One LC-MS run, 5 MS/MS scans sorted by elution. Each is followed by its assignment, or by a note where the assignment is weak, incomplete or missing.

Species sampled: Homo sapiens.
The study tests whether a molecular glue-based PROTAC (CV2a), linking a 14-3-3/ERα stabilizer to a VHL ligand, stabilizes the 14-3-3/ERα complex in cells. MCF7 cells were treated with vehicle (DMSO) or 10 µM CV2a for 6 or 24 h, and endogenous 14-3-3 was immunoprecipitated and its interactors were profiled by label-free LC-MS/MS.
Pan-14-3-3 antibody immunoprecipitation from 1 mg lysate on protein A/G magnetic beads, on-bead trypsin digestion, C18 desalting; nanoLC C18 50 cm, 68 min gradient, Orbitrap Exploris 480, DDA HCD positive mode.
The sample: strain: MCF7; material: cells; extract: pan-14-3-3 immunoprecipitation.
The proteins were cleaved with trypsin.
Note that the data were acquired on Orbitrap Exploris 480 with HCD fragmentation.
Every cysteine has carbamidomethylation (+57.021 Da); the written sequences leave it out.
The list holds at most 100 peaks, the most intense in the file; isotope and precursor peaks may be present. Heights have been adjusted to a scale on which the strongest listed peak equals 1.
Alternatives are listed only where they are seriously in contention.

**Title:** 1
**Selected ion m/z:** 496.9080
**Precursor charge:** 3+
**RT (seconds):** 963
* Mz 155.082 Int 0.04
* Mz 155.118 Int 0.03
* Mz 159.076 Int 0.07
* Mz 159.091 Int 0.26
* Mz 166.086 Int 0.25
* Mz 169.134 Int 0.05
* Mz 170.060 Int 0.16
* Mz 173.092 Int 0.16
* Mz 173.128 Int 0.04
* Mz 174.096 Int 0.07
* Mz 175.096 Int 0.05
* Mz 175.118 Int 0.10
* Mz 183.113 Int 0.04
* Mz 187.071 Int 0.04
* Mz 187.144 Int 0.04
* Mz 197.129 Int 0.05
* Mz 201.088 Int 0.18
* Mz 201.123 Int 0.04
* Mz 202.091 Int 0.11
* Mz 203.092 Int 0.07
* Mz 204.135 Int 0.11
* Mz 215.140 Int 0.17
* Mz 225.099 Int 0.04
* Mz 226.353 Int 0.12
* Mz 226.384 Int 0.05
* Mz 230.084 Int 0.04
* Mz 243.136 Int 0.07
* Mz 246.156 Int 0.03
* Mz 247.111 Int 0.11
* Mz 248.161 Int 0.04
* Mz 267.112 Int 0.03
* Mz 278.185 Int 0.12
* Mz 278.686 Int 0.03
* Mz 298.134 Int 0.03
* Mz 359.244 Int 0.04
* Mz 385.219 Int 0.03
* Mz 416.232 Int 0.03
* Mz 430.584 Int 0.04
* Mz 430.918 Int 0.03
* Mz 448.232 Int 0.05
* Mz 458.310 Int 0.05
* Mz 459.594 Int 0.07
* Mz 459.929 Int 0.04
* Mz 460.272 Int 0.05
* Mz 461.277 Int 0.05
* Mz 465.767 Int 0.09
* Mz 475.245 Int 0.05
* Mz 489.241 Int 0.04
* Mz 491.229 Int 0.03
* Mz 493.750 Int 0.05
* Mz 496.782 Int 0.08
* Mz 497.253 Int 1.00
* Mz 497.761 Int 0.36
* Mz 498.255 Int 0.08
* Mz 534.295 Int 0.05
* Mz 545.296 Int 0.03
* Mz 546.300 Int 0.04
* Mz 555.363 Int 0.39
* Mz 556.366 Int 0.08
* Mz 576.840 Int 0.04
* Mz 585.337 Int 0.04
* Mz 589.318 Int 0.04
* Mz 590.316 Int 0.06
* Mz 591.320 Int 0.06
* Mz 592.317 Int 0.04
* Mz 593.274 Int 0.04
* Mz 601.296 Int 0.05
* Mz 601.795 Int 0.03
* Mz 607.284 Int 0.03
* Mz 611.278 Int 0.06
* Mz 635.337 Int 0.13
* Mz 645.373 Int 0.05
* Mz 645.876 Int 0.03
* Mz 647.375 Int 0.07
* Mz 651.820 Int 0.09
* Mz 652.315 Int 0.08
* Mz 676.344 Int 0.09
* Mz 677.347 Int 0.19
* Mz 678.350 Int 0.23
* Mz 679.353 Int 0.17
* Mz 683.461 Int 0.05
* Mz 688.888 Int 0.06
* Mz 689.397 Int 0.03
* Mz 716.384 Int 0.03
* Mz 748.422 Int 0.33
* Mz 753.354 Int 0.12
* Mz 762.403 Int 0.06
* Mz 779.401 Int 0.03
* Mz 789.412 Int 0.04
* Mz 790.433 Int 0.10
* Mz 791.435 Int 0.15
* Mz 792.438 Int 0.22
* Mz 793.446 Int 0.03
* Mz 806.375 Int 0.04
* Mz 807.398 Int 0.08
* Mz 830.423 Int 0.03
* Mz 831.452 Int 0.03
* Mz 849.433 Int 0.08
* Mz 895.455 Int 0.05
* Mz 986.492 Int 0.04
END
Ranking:
#1 WTSQHSN(deam)TQTLGK [0.90]
PTMs: deamidation on N7; Precursor mass error: +1.1 ppm; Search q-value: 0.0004; Precursor neutral mass: 1487.702 Da
Annotation: 159.091: imm W, 201.123: y4-NH3^2, 204.135: y2, 491.229: precursor-NH3^3, 493.750: y9^2, 601.296: y11^2, 601.795: y11^2 13C, 647.375: y6, 651.820: y12^2, 762.403: y7, 849.433: y8, 986.492: y9

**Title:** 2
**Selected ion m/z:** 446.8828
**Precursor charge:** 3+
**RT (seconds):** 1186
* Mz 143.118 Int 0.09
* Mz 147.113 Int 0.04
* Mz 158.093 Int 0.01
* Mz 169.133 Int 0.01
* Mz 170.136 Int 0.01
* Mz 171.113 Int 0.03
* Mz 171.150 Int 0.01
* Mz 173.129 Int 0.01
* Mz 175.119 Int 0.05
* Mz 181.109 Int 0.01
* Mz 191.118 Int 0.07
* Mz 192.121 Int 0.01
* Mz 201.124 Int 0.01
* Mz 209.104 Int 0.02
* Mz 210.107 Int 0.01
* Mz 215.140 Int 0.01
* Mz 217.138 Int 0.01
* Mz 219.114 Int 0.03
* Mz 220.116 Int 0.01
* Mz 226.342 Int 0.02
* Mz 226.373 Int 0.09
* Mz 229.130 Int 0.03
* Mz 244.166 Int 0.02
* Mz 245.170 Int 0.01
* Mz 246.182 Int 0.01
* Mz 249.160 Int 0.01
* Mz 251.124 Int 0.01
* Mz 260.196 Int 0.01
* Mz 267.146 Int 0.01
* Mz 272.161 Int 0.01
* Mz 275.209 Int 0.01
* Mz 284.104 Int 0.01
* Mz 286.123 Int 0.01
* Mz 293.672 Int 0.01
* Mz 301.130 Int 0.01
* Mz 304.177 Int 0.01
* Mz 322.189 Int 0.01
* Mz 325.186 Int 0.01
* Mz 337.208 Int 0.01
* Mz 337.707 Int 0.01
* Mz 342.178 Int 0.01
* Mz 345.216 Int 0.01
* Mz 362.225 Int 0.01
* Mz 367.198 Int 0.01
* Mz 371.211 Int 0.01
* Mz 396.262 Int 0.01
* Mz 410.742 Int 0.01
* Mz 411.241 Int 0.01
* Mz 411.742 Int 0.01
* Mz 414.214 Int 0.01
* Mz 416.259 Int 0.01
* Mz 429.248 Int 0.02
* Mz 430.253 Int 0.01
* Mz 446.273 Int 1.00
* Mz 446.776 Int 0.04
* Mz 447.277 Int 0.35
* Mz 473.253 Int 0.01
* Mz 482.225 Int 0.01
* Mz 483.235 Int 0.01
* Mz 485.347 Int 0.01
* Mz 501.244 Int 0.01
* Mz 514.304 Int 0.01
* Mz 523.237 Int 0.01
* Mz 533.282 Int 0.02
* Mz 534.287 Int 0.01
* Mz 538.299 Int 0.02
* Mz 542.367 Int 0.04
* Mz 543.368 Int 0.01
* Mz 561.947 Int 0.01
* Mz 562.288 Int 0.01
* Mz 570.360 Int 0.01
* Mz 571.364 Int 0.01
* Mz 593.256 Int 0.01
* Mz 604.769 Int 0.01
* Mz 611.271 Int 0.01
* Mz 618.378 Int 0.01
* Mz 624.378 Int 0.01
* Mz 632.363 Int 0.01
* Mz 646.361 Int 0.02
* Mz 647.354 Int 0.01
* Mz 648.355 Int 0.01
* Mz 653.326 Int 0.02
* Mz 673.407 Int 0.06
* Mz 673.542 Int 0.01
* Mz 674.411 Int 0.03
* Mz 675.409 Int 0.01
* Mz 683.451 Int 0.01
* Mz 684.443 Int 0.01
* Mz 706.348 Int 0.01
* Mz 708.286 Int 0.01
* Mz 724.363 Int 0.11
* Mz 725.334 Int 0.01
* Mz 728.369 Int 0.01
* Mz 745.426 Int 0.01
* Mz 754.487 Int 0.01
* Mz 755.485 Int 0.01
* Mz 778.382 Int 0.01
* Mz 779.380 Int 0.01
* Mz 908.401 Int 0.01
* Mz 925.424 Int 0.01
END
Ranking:
#1 LYHSINEN(deam)GYK [0.75]
Precursor neutral mass: 1337.627 Da
Annotation: 147.113: y1, 249.160: a2, 251.124: b4^2, 367.198: y3, 414.214: b3, 473.253: a4, 482.225: y4, 483.235: b4-H2O, 501.244: b4, 523.237: y9-NH3^2, 593.256: y5-H2O, 604.769: y10-NH3^2, 611.271: y5, 708.286: y6-NH3, 728.369: b6, 908.401: y8-NH3, 925.424: y8

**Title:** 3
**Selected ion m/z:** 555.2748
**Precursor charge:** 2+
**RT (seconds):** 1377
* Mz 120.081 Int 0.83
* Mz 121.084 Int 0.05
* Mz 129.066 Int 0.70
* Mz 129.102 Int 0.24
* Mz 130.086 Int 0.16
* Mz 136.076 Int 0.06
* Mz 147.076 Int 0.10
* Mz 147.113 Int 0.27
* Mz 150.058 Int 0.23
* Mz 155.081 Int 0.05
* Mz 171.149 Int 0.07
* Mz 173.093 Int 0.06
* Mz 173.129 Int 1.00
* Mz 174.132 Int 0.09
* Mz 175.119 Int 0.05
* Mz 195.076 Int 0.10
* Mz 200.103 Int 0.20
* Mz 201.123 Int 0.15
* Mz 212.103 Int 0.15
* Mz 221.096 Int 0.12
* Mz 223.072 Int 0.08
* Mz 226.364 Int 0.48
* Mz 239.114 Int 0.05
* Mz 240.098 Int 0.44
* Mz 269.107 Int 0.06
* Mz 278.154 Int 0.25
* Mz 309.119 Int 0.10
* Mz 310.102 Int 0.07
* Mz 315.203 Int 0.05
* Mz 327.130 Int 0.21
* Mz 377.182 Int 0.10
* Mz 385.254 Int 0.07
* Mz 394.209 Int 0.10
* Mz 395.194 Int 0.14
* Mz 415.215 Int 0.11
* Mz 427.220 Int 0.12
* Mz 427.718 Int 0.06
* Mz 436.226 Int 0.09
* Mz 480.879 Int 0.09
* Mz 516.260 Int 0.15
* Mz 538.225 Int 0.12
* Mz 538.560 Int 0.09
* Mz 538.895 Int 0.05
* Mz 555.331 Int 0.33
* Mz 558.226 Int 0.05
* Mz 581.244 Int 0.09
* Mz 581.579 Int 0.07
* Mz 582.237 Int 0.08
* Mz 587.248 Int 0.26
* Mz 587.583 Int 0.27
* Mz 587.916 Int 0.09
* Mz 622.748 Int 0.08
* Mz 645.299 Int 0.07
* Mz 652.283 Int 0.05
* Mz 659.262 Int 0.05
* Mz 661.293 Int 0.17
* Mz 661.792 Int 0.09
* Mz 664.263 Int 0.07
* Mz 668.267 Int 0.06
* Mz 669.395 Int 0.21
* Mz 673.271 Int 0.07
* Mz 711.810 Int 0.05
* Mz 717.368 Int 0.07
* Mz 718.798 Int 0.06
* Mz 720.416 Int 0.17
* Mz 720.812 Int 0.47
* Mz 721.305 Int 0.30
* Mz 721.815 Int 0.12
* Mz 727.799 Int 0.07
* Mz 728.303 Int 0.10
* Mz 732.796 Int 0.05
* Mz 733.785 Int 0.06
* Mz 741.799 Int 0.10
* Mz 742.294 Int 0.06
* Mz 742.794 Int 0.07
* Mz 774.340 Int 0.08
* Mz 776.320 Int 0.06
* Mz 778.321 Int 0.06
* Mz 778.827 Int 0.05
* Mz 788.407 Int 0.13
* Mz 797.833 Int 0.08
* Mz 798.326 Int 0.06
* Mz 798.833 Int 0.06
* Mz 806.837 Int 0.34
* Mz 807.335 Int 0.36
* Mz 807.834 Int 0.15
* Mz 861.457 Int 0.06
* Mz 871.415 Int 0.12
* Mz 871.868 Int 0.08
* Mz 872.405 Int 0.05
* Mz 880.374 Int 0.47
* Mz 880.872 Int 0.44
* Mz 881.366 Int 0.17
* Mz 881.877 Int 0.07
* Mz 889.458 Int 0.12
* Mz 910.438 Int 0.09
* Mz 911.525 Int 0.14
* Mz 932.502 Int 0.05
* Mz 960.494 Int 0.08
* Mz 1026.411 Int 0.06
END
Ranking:
#1 QARPTYATAM [0.45]
Precursor neutral mass: 1108.535 Da
Annotation: 136.076: imm Y, 150.058: y1, 200.103: b2, 221.096: y2, 436.226: b4-NH3, 717.368: b6, 788.407: b7, 861.457: a8, 889.458: b8, 910.438: y8, 932.502: a9, 960.494: b9

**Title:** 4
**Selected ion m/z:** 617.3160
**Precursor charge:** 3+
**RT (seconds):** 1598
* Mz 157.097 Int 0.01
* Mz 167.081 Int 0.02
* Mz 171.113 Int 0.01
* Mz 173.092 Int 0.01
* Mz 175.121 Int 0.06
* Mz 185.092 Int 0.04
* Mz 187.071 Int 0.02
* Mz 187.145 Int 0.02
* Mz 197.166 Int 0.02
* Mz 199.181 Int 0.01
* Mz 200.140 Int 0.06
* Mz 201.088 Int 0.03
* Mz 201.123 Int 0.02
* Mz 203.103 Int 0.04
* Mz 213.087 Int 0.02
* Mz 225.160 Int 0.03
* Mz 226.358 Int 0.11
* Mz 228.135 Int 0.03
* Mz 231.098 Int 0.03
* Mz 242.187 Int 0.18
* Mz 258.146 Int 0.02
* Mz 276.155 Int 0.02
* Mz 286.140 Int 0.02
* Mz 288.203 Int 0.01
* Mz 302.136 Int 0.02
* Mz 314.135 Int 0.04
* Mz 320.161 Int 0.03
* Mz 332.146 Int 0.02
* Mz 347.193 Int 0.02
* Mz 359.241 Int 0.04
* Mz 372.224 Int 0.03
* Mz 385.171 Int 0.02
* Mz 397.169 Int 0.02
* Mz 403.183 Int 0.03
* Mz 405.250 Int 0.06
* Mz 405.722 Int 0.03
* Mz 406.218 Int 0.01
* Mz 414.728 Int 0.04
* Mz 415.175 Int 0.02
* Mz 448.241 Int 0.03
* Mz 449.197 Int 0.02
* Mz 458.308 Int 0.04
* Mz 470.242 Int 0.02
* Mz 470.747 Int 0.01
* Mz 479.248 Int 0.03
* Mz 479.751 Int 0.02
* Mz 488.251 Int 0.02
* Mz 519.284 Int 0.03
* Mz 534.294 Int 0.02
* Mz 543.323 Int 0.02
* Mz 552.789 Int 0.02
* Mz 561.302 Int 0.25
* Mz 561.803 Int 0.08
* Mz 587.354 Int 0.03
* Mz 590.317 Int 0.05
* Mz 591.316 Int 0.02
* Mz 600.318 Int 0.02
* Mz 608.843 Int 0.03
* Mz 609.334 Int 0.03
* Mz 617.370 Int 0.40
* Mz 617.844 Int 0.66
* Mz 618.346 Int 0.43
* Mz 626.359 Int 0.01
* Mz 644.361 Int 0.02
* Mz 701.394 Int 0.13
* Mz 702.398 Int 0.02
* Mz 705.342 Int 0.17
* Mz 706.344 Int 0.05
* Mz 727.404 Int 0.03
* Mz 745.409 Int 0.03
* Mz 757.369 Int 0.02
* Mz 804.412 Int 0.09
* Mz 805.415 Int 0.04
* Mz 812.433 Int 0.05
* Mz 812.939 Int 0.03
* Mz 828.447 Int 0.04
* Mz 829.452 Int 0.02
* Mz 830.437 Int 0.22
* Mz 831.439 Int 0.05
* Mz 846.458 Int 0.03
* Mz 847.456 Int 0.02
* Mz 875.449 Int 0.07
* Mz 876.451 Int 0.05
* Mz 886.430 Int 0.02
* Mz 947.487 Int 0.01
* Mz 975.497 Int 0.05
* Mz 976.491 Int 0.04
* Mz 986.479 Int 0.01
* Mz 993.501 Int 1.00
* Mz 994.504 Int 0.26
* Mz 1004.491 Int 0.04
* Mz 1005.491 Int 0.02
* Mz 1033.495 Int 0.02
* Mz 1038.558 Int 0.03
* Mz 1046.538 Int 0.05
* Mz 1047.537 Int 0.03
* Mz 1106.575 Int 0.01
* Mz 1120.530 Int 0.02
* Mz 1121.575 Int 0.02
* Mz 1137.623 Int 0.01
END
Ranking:
#1 TLK(me)GETTTEAVDAATAEK [0.45]
#2 TLKGE(me)TTTEAVDAATAEK [0.40]
Positional isomers that this scan does not fully resolve.
Precursor neutral mass: 1848.926 Da
Annotation, assuming the first: 187.145: a2, 258.146: y2-H2O, 276.155: y2, 286.140: internal-AVD, 302.136: internal-TEA, 314.135: internal-ETT-H2O, 332.146: internal-ETT, 347.193: y3, 403.183: internal-TTEA, 414.728: b8-H2O^2, 448.241: y4, 479.248: b9-H2O^2, 479.751: b9-H2O^2 13C, 488.251: b9^2, 519.284: y5, 590.317: y6, 591.316: y6 13C, 644.361: b6, 705.342: y7, 706.344: y7 13C, 727.404: b7-H2O, 745.409: b7, 804.412: y8, 805.415: y8 13C, 828.447: b8-H2O, 829.452: b8-H2O 13C, 846.458: b8, 847.456: b8 13C, 875.449: y9, 876.451: y9 13C, 975.497: b9, 986.479: y10-H2O, 1004.491: y10, 1005.491: y10 13C, 1046.538: b10, 1047.537: b10 13C

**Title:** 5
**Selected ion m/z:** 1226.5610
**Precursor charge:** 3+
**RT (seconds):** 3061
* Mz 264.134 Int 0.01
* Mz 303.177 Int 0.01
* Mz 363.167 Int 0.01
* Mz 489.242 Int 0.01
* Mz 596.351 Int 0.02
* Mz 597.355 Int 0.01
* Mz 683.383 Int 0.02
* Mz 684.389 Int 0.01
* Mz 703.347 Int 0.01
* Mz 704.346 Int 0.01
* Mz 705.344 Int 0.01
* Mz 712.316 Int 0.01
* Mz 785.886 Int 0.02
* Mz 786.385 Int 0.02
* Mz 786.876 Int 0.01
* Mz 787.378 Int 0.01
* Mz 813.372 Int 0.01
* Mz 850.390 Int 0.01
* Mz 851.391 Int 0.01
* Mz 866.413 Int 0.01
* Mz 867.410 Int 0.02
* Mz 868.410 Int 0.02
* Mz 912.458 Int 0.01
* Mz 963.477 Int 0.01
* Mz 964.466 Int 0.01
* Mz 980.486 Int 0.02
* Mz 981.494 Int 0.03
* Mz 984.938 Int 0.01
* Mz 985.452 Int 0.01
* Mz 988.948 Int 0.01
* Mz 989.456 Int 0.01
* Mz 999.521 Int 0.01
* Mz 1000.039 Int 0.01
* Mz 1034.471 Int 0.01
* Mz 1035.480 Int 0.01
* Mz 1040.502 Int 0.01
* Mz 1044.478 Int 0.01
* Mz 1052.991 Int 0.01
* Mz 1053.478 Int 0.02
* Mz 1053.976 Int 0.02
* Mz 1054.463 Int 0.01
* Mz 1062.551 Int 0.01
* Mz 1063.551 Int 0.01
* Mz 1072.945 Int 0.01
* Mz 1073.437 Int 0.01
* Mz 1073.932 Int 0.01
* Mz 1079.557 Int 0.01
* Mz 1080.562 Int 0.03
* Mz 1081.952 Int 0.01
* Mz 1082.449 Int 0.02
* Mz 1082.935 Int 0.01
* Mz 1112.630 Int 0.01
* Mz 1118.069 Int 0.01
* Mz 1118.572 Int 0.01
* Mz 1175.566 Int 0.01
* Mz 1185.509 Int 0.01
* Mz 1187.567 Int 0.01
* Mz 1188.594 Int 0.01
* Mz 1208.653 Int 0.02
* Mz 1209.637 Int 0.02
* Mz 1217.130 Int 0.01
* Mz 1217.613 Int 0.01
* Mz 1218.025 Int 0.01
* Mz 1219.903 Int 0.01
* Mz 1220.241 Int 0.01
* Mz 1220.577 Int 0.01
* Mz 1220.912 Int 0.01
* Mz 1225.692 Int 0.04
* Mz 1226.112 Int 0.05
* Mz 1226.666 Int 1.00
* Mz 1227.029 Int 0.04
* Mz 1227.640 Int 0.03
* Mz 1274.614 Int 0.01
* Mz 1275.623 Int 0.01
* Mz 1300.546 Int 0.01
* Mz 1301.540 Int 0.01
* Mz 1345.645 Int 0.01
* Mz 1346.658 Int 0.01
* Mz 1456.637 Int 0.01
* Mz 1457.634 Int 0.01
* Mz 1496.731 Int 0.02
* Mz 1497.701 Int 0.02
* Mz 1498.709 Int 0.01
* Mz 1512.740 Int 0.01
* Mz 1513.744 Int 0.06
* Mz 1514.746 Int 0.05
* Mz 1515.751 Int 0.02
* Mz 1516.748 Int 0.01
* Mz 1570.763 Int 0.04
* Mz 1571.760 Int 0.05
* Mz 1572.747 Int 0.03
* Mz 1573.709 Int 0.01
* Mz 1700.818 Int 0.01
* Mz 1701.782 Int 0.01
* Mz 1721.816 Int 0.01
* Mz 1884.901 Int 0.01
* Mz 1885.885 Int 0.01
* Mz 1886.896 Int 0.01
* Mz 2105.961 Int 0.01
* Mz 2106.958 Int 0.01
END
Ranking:
#1 HPPLYSDHSPLCADSLGQ(deam)EPGAASFQNDSPPQVR as its M+2 isotope [0.75]
#2 HPPLYSDHSPLCADSLGQEPGAASFQNDSPPQVR as its M+3 isotope [0.10]
A deamidated peptide is hard to tell from a heavier isotope of the unmodified one.
Precursor neutral mass: 3676.661 Da (M+2 peak)
Annotation, assuming the first: 363.167: internal-SFQ, 596.351: y5, 597.355: y5 13C, 683.383: y6, 684.389: y6 13C, 785.886: y15^2, 786.385: y15^2 13C, 912.458: y8, 988.948: b18^2, 989.456: b18^2 13C, 1034.471: b9, 1035.480: b9 13C, 1040.502: y9, 1044.478: b19-H2O^2, 1053.478: b19^2, 1053.976: b19^2 13C, 1187.567: y10, 1219.903: precursor-H2O^3, 1220.241: precursor-H2O^3 13C, 1220.577: precursor-H2O^3 13C2, 1220.912: precursor-H2O^3 13C3, 1274.614: y11, 1275.623: y11 13C, 1345.645: y12, 1346.658: y12 13C, 1570.763: y15, 1571.760: y15 13C, 1701.782: b32^2, 2105.961: b19, 2106.958: b19 13C